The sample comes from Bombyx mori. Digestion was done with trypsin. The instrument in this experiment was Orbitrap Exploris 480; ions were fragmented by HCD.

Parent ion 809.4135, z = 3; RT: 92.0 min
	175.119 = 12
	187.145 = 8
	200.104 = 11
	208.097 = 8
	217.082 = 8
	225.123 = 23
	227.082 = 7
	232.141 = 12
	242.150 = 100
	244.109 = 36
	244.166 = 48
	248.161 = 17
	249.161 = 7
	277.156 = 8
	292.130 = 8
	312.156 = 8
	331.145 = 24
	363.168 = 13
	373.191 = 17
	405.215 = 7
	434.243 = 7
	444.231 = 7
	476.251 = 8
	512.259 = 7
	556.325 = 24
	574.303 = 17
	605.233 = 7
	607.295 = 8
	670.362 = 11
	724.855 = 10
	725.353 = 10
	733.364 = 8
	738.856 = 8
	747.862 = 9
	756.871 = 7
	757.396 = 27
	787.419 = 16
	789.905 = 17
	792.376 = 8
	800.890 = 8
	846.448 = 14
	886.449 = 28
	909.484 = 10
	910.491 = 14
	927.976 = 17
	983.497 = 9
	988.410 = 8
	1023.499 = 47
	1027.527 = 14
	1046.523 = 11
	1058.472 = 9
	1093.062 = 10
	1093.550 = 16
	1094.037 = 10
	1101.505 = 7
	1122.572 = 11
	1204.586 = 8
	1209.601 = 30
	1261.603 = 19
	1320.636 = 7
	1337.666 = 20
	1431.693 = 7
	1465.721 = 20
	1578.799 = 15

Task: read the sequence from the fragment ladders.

The neutral mass calculated from the precursor m/z 809.4135 and charge 3+ is 2425.219 Da.

The y series goes from the C-terminus, and its starting value is water plus a proton (19.018):
y1 175.119: +156.101 = R
y2 232.141: +57.022 = G
y 556.325: +324.184 = a gap of unknown composition
y 670.362: +114.037 = N
y 757.396: +87.034 = S
y 886.449: +129.053 = E
y 1023.499: +137.050 = H
y 1122.572: +99.073 = V
y 1209.601: +87.029 = S
y 1337.666: +128.065 = Q
y 1465.721: +128.055 = Q
y 1578.799: +113.078 = L/I
Difference between MH+ and the last y ion: 847.43 = a gap of unknown composition

b ions, from the N-terminus, starting at a proton (1.007):
b2 242.150: +241.143 = a gap that may be L/I + Q (this step gives no order)
b3 373.191: +131.041 = M
b4 444.231: +71.040 = A

Joining the ladders at b 444.231 and y 1578.799: 404.20 = a gap of unknown composition

Putting the steps together: <241.143>MA<404.20>LQQSVHESN<324.184>GR. This is not a full sequence. Leu and Ile weigh the same, so both are written L.

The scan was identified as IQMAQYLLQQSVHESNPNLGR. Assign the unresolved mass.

The gap of 241.143 is IQ, calculated 241.143.
The gap of 404.20 is QYL, calculated 404.206.
The gap of 324.184 is PNL, calculated 324.180.
Calculated mass 2425.217 Da; observed 2425.219 Da.

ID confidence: high
Ions assigned: 175.12: y(1) | 200.10: int. AQ | 217.08: int. ES | 225.12: b(2)-NH3 | 232.14: y(2) | 242.15: b(2) | 249.16: int. YL-CO | 277.16: int. YL | 292.13: int. QY | 331.15: int. QMA | 363.17: int. AQY | 373.19: b(3) | 405.22: int. QYL | 444.23: b(4) | 476.25: int. AQYL | 512.26: y(9)++ | 556.33: y(5) | 670.36: y(6) | 724.86: y(13)-NH3++ | 725.35: y(13)-NH3++ isotope | 733.36: y(13)++ | 757.40: y(7) | 789.91: y(14)++ | 846.45: y(15)++ | 886.45: y(8) | 927.98: y(16)++ | 983.50: y(17)-NH3++ | 1023.50: y(9) | 1027.53: y(18)++ | 1093.06: y(19)++ | 1122.57: y(10) | 1209.60: y(11) | 1320.64: y(12)-NH3 | 1337.67: y(12) | 1465.72: y(13) | 1578.80: y(14)
Likely co-fragmented peptide: WGLGGTC(cam)VNVGC(cam)IPK, charge 2, m/z 809.39; its peaks: 244.11: b(2) | 244.17: y(2) | 574.30: y(5) | 787.42: y(7) | 1204.59: y(11) | 1261.60: y(12)